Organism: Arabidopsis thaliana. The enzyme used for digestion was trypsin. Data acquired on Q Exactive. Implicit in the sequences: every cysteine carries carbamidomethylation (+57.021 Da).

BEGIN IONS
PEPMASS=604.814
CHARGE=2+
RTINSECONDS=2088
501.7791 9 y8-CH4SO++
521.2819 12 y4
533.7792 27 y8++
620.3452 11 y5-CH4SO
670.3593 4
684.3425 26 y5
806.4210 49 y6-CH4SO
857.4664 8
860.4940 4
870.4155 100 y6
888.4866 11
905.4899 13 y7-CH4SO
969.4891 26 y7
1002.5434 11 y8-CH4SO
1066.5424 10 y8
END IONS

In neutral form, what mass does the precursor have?
1207.613 Da, where the mass equals 2 times (m/z − 1.00728).

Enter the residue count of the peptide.
Its length is 10 residues.

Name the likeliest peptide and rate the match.
AAPVWYNM(ox)LK (confidence 0.99)